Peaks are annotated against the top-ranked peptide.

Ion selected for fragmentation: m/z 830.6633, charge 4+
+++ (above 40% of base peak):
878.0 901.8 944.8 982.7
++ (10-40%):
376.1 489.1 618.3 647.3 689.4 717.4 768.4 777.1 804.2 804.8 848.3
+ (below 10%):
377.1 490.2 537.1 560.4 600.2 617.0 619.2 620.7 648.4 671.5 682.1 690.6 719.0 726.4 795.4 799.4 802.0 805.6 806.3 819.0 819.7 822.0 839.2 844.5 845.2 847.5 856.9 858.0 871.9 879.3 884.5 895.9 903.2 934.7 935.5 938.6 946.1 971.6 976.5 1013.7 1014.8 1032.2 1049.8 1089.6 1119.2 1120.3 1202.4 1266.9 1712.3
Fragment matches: 376.1 is y(1); 377.1 is y(1) isotope; 489.1 is y(2); 490.2 is y(2) isotope; 618.3 is y(3); 619.2 is y(3) isotope; 647.3 is y(15) 3+ or b(11) 2+; 689.4 is y(4); 717.4 is b(13)-H2O 2+; 726.4 is b(13) 2+; 777.1 is b(14) 2+; 804.8 is y(12) 2+; 848.3 is b(15)-H2O 2+ or b(15)-NH3 2+; 856.9 is b(15) 2+; 884.5 is y(13) 2+; 944.8 is b(17)-H2O 2+; 1032.2 is b(18) 2+; 1049.8 is y(17) 2+; 1089.6 is b(19) 2+; 1202.4 is b(21) 2+
Interpretation: [TMT6plex]-SSQASGMSEQASATC[Carbamidomethyl]PPRDPEQVAELK[TMT6plex]
How sure: 99%
Calculated mass: 3318.6226 Da; Species: Mus musculus; Order taken from the database: S1-Q10, A11-A13, P16-R18, P20-E21, Q22-V23

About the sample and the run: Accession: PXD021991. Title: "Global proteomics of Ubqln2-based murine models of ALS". Organisms in this study: Homo sapiens and Mus musculus. The sample: material: hippocampus; tmt channels: Ubqln2 knockout and wild type littermates mixed; method: TMT10-plex SPS-MS3, Orbitrap Fusion; fraction: 8. Protein cleavage by trypsin. How were the ions fragmented? By CID. Fragment masses are of low resolution, good to about 0.5 m/z.